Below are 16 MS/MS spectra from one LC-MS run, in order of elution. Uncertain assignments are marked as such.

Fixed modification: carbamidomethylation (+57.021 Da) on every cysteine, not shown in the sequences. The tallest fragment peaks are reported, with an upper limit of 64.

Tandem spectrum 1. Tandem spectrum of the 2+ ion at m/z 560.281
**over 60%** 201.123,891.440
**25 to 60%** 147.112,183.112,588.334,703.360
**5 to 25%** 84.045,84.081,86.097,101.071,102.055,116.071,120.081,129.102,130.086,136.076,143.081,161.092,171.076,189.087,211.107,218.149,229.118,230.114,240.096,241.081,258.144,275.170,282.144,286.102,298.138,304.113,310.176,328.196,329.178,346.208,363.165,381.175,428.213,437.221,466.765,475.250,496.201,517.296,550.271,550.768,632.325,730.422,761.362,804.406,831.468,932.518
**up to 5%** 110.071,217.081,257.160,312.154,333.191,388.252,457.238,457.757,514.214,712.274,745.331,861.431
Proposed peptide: EVSTDLEQAK
Estimated probability: 99%
Could also be: none
Fragment annotation: 147.11: y1+ +K | 218.15: y2+ +A | 346.21: y3+ +Q | 475.25: y4+ +E | 588.33: y5+ +L | 703.36: y6+ +D | 804.41: y7+ +T | 891.44: y8+ +S | 229.12: b2+ +EV | 129.10: y1-H2O+ | 130.09: y1-NH3+ | 328.20: y3-H2O+ | 329.18: y3-NH3+ | 457.24: y4-H2O+ | 437.22: y8-H2O++ | 211.11: b2-H2O+ | 298.14: b3-H2O+ | 514.21: b5-H2O+ | 102.06: a1+ | 201.12: a2+ | 161.09: internal ST-CO | 171.08: internal ST-H2O | 189.09: internal ST | 217.08: internal TD | 286.10: internal STD-H2O | 304.11: internal STD | 84.05: immonium E-H2O | 84.08: immonium K-NH3 | 86.10: immonium L/I | 101.07: immonium Q

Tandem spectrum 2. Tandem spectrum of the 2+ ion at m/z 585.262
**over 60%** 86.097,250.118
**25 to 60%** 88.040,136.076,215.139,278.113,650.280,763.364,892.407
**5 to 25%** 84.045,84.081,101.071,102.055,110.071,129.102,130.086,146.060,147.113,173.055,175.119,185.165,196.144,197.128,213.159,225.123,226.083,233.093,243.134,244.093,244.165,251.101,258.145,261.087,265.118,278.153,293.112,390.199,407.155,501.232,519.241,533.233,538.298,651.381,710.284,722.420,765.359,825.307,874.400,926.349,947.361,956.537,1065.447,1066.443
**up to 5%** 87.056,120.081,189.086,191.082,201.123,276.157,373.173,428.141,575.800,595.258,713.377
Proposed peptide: NYELMENEK
Estimated probability: 99%
Could also be: none
Fragment annotation: 147.11: y1+ +K | 276.16: y2+ +E | 390.20: y3+ +N | 519.24: y4+ +E | 650.28: y5+ +M | 763.36: y6+ +L | 892.41: y7+ +E | 278.11: b2+ +NY | 407.16: b3+ +E | 129.10: y1-H2O+ | 130.09: y1-NH3+ | 258.15: y2-H2O+ | 373.17: y3-NH3+ | 501.23: y4-H2O+ | 874.40: y7-H2O+ | 261.09: b2-NH3+ | 87.06: a1+ | 250.12: a2+ | 215.14: internal EL-CO | 225.12: internal EL-H2O | 226.08: internal EN-H2O | 243.13: internal EL | 244.09: internal EN | 265.12: internal YE-CO | 293.11: internal YE | 84.05: immonium E-H2O | 84.08: immonium K-NH3 | 86.10: immonium L/I | 102.06: immonium E | 136.08: immonium Y

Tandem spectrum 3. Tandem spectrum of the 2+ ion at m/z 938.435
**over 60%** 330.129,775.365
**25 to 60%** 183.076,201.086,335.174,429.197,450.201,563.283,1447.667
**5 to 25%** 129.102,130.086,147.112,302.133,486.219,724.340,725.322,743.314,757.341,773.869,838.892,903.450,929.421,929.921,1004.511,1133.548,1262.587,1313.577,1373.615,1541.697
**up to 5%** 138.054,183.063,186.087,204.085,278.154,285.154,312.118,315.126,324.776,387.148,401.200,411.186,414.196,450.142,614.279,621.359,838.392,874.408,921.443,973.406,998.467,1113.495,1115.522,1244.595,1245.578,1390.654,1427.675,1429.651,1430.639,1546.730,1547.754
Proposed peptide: no peptide assigned

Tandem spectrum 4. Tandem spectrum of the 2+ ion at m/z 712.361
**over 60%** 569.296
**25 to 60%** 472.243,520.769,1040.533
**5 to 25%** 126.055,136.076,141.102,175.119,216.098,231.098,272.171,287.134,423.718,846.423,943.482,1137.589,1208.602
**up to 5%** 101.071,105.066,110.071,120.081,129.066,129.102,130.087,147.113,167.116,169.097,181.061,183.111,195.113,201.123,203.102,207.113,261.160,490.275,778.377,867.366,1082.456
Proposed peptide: SQAPPPPQMPFAR
Estimated probability: 98%
Could also be: none
Fragment annotation: 175.12: y1+ +R | 490.28: y4+ +PFA | 846.42: y7+ +PQM | 423.72: y7++ | 943.48: y8+ +P | 472.24: y8++ | 1040.53: y9+ +P | 520.77: y9++ | 1137.59: y10+ +P | 569.30: y10++ | 216.10: b2+ +SQ | 287.13: b3+ +A | 141.10: internal AP-CO | 167.12: internal PP-CO | 169.10: internal AP | 195.11: internal PP | 101.07: immonium Q | 120.08: immonium F

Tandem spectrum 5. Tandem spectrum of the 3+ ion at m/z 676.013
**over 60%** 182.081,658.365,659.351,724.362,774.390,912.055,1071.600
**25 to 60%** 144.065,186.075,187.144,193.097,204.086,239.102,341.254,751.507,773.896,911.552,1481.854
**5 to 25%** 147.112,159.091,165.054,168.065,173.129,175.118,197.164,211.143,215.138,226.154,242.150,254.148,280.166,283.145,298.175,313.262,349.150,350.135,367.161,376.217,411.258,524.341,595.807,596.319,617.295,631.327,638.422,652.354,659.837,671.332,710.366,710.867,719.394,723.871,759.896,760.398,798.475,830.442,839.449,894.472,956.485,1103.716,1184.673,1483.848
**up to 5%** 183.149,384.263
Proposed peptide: unidentified

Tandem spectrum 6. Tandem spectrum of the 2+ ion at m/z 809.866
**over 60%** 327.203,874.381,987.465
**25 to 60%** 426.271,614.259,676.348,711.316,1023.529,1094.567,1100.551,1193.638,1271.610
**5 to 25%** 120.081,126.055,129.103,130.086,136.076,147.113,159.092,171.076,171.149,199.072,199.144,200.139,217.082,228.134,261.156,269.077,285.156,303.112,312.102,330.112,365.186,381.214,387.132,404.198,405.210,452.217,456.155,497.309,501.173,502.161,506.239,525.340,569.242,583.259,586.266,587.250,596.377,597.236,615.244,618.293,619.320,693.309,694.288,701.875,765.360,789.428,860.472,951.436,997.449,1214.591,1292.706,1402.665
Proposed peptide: EAM[Oxidation]GNIMYQLSSMK
Estimated probability: 98%
Could also be: none
Fragment annotation: 147.11: y1+ +K | 365.19: y3+ +SM | 452.22: y4+ +S | 987.47: y8+ | 1100.55: y9+ +I | 1214.59: y10+ +N | 1271.61: y11+ +G | 129.10: y1-H2O+ | 130.09: y1-NH3+ | 330.11: b3-H2O+ | 387.13: b4-H2O+ | 501.17: b5-H2O+ | 502.16: b5-NH3+ | 614.26: b6-H2O+ | 615.24: b6-NH3+ | 285.16: internal GNI | 136.08: immonium Y

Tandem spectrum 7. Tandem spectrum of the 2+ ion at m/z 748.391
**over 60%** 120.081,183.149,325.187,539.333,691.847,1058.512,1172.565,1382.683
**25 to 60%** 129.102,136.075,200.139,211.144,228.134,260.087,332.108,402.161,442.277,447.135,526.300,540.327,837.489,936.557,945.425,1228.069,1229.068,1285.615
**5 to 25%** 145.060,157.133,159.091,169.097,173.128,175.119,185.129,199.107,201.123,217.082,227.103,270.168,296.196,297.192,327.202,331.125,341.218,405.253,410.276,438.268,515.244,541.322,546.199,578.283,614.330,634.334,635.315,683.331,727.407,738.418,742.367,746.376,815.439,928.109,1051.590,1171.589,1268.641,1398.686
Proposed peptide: no peptide assigned

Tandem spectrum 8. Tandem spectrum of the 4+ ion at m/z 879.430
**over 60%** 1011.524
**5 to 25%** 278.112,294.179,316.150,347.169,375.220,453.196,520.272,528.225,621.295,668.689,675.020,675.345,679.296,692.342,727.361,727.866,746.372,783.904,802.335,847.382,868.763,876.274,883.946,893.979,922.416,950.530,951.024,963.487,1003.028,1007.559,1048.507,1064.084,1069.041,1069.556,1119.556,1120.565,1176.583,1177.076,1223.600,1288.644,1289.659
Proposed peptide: AQFMTLWDGLNTDPGTTVIVMGATNRPHDLDK
Estimated probability: 90%
Could also be: none
Fragment annotation: 375.22: y3+ +LDK | 1223.60: y11+ | 727.36: y13++ +VM | 783.90: y14++ +I | 1011.52: y19++ | 1069.04: y20++ +D | 1119.56: y21++ +T | 1176.58: y22++ +N | 347.17: b3+ +AQF | 692.34: b6+ +MTL | 727.87: y13++ 13C | 1177.08: y22++ 13C

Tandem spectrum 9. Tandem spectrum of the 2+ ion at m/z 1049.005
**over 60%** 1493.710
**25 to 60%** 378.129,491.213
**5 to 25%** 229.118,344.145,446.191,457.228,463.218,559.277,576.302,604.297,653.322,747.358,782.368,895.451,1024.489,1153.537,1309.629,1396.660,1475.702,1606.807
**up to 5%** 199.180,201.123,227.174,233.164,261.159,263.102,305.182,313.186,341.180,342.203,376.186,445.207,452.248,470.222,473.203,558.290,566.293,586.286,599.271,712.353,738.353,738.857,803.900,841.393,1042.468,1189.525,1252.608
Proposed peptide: not identified

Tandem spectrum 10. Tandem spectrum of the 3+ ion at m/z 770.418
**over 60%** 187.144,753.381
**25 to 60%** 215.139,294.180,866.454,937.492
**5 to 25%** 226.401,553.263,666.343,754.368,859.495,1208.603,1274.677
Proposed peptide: SVKPQILSTFGDVALSIGSDFK
Estimated probability: 90%
Could also be: none
Fragment annotation: 294.18: y2+ +FK | 553.26: y5+ +GSD | 666.34: y6+ +I | 753.38: y7+ +S | 866.45: y8+ +L | 937.49: y9+ +A | 1208.60: y12+ +GDV

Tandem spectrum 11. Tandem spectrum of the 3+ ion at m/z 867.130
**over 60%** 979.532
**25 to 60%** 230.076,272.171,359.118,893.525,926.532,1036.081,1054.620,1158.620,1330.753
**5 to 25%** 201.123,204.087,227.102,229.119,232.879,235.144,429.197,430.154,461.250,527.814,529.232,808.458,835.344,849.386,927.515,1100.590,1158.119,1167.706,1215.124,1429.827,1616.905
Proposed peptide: no confident match

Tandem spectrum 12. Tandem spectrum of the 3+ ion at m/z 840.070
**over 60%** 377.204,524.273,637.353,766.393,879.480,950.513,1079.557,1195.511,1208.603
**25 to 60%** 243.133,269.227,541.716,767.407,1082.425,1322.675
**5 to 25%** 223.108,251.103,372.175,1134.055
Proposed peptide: none found

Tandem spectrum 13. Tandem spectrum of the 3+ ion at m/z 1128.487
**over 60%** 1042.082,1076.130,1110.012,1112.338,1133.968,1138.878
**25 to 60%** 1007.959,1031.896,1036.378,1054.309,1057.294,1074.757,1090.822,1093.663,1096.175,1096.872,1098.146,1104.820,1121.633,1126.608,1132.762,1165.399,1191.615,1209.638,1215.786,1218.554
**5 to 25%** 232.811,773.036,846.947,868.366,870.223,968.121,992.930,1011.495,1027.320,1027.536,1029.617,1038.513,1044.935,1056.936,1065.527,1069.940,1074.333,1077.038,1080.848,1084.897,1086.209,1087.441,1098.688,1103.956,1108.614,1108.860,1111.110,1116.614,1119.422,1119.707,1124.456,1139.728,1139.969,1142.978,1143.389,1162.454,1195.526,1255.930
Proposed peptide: unassigned

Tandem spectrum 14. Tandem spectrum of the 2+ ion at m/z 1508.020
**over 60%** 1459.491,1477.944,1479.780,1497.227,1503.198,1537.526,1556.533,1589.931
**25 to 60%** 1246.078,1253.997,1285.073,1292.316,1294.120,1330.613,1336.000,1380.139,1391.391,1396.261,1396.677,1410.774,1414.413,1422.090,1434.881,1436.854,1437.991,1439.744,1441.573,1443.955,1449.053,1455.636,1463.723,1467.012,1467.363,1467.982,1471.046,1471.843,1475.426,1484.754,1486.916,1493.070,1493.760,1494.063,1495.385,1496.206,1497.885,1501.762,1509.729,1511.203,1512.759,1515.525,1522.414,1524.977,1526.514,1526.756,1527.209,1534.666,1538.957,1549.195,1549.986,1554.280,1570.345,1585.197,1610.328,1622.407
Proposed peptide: unassigned

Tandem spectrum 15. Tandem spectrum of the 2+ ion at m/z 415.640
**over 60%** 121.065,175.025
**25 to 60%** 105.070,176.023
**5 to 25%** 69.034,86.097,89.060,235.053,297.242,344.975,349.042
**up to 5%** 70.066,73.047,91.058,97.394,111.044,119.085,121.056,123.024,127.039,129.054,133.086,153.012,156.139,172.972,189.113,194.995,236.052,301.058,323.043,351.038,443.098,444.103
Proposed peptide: unassigned

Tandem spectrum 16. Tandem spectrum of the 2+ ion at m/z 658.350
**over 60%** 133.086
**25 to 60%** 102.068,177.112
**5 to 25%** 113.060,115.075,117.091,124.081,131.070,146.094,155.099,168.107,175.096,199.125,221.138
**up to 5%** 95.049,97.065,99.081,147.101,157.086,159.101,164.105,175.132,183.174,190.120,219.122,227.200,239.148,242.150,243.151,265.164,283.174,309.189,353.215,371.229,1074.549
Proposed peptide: unknown

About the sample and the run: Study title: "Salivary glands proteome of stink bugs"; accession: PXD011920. Experimental condition: material: salivary glands (mature females); extract: soluble protein, trypsin digest. The sample was digested using trypsin. Instrument = Q Exactive Plus.